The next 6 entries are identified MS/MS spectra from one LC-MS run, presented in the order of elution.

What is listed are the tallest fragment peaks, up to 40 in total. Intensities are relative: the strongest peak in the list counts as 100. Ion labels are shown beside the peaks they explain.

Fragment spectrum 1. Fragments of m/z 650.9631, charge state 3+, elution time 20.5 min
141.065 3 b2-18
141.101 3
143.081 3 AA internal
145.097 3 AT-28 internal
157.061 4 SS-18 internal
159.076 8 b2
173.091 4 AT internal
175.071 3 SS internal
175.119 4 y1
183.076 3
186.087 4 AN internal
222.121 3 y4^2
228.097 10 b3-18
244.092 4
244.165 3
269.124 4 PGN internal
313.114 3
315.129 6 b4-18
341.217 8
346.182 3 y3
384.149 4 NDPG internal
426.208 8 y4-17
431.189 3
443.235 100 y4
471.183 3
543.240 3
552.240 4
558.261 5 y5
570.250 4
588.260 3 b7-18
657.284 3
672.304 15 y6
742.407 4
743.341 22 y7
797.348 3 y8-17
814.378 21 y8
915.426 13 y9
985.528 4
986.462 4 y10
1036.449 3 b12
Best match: ASSSSSVSSANATAANDPGNR - 0.99
Intensity explained: 84%

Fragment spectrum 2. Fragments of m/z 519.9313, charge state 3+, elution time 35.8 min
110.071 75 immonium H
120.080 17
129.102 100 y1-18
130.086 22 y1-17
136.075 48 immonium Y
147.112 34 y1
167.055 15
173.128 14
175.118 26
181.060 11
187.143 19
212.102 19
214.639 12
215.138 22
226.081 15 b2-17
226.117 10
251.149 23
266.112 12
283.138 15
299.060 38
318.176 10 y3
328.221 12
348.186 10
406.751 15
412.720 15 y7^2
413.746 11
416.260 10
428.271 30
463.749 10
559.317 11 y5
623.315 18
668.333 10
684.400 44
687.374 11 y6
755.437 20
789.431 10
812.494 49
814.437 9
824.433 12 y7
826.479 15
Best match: QNAGYSLHQLQGNK - 0.90
Intensity explained: 40%

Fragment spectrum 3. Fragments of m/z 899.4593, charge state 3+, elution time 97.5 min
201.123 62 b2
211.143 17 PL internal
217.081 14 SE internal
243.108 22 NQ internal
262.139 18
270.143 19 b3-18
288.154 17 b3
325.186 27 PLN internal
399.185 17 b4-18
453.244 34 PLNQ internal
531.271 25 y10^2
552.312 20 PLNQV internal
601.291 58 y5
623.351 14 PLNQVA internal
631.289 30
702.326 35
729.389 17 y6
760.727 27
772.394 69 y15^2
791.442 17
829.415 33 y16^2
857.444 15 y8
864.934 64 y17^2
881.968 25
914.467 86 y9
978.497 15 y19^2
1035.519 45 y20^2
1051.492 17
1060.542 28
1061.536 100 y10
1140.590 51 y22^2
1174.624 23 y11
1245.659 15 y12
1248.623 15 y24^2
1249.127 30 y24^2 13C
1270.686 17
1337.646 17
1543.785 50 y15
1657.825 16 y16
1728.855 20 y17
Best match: TVSEPLNQVANPNSAIFGGAKPREEA - 0.99
Intensity explained: 81%

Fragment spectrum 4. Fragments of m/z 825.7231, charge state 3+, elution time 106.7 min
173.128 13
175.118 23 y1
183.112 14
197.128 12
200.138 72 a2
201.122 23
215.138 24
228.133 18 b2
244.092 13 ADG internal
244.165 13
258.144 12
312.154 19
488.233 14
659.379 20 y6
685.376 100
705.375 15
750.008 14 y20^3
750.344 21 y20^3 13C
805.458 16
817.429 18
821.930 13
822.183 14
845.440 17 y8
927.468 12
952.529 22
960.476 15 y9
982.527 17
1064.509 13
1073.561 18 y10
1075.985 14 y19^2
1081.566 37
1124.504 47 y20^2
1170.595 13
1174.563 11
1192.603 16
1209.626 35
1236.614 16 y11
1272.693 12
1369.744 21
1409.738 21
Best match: NIPGETMTEEHYLDADGNLISR - 0.90
Intensity explained: 36%

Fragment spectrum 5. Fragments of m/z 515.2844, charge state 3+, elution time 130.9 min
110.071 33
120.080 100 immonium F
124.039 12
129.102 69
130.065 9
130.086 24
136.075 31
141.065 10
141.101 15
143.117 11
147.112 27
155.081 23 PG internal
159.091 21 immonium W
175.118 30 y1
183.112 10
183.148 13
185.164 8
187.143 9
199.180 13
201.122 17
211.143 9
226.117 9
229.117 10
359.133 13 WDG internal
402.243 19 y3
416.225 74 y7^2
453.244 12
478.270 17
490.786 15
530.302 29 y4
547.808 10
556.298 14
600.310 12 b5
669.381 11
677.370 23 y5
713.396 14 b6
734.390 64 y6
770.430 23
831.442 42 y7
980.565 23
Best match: LKWDGLPGFQNLR - 0.99
Intensity explained: 50%
Probable co-eluting peptide: LPAGINPLTLHIMR/3 at m/z 515.97, with b2 = 211.14 | y4 = 556.30 | y5 = 669.38 | y6 = 770.43 | y8 = 980.57

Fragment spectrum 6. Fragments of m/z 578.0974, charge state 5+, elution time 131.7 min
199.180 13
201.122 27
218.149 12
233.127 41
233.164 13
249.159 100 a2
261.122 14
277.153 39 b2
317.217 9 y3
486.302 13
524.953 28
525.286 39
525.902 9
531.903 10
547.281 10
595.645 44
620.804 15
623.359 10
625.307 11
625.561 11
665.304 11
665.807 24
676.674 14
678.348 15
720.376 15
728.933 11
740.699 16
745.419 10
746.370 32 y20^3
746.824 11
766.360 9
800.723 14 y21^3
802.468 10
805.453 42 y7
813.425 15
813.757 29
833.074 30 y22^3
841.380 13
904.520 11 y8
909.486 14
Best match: YILPYPPDRDDRGDAHTVFQNVGLK - 0.90
Intensity explained: 34%

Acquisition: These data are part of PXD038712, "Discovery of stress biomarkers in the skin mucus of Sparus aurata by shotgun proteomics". The biological material was derived from Sparus aurata. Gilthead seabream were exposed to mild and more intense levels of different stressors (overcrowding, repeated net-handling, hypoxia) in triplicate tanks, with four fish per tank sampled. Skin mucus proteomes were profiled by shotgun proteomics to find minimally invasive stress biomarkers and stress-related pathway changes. The sample: material: skin mucus; treatment: hypoxia. The enzyme used for digestion was trypsin. Tandem mass spectra were obtained on Q Exactive.